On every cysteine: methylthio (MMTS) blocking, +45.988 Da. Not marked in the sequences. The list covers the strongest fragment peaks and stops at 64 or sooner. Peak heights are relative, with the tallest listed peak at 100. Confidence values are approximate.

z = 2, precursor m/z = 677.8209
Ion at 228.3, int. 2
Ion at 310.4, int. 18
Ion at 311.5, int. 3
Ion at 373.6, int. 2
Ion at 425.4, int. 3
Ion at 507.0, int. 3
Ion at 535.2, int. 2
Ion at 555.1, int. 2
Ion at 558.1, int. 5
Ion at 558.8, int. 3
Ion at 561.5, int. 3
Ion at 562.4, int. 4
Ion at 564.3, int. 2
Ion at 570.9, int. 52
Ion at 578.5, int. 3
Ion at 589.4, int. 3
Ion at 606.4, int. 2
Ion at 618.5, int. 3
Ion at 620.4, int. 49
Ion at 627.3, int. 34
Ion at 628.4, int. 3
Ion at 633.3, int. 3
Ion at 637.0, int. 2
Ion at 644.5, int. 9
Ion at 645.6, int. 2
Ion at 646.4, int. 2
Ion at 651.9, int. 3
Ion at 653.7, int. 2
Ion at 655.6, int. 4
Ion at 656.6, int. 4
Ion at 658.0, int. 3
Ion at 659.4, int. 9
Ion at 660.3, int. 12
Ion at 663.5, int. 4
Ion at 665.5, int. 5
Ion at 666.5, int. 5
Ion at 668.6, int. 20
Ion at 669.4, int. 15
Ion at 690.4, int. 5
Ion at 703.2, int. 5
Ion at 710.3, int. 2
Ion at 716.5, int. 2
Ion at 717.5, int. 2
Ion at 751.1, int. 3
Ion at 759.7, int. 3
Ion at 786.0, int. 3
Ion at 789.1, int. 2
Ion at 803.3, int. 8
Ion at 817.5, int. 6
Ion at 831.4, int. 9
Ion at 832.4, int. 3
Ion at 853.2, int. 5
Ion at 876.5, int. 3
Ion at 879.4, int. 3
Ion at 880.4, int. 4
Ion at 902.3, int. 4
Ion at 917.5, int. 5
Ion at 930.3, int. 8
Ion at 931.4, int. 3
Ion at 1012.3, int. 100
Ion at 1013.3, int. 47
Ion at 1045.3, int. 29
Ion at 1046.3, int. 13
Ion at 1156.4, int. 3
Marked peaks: y8 (1012.3), y9++ (570.9), y10++ (620.4), b7 (831.4), b8 (930.3), b9 (1045.3), a7 (803.3), a8 (902.3), precursor-H2O++ (668.6), b7 iso1 (832.4), b8 iso1 (931.4), y8 iso1 (1013.3), b9 iso1 (1046.3)
Sequences that fit:
1. DVKPECLVDYK, probability 0.98
Calculated mass: 1353.6309 Da
Mass error: -2.7 ppm
Intensity explained: 59%
Neutral mass: 1353.627 Da
Residues whose order the peaks leave open: P4-L7, Y10-K11

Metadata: The sample was obtained from Bemisia tabaci. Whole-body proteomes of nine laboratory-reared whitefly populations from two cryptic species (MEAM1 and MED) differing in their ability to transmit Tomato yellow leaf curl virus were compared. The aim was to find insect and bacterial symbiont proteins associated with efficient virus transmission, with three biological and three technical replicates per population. The sample: material: whole adult insects; medium: cotton seedlings. Digestion of the proteins employed trypsin. Acquired on LTQ Orbitrap Velos. MS2 resolution: low (0.5 m/z tolerance).